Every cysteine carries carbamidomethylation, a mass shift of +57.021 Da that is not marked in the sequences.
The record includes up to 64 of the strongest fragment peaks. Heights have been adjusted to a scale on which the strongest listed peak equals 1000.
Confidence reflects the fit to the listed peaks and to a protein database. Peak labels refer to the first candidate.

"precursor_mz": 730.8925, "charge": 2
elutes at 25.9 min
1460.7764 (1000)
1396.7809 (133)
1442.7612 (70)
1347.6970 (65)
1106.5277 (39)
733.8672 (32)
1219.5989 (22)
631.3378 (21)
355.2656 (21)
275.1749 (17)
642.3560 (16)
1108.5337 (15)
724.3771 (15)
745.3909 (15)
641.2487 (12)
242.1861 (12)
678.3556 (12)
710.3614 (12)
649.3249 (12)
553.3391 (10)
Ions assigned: {"1460.7764": "prec", "1347.6970": "y12", "1106.5277": "y10", "1219.5989": "y11", "631.3378": "y6", "355.2656": "b3", "275.1749": "y3", "745.3909": "y7", "242.1861": "b2", "649.3249": "b12-17^2+", "553.3391": "b5-64"}
Putative peptide: LKIDM[+15.9949]VNDQLAGK
Estimated confidence: probable, 90%
Modified residues: oxidation on M5
Elemental formula: C62H109N17O21S
Monoisotopic mass: 1459.7705 Da
Precursor mass error: -0.0 ppm
Bond coverage: 6 of 12
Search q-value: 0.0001
Organism: Caulobacter vibrioides
Precursor neutral mass: 1459.770 Da

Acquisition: The sample comes from Caulobacter vibrioides NA1000. Conditions of this sample: strain: NA1000; medium: PYE. For digestion, trypsin was used. The mass spectrometer used for acquisition was timsTOF Pro.